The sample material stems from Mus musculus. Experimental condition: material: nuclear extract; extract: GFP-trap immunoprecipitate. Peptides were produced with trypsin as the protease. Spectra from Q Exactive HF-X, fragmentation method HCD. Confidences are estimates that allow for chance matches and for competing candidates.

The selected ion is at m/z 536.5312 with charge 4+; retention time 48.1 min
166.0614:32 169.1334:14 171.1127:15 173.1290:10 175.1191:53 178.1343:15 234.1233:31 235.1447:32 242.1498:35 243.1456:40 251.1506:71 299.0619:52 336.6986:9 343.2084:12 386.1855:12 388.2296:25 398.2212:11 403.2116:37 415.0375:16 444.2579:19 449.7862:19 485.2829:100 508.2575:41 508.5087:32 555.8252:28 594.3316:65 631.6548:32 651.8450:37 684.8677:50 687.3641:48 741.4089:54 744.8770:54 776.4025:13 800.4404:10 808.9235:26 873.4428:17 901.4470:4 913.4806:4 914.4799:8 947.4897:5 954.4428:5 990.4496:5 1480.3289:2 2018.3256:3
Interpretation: LHFEKDADSSDRIIIPMR (99%)
Modifications: none
Formula: C93H151N27O29S
Monoisotopic mass: 2142.0892 Da
Intensity explained: 46%
Bond coverage: 11 of 17
Precursor neutral mass: 2142.096 Da
Stretches of unproven order: S9-D11, R12-I15, P16-M17
Peak annotations: {"175.1191": "y1+ +R", "403.2116": "y3+ +PM", "449.7862": "y7++", "594.3316": "y10++ +SSD", "651.8450": "y11++ +D", "687.3641": "y12++ +A", "744.8770": "y13++ +D", "808.9235": "y14++ +K", "873.4428": "y15++ +E", "631.6548": "y16+++ +F", "508.2575": "y17++++ +H", "251.1506": "b2+ +LH", "398.2212": "b3+ +F", "386.1855": "y3-NH3+", "508.5087": "y17++++ M+1"}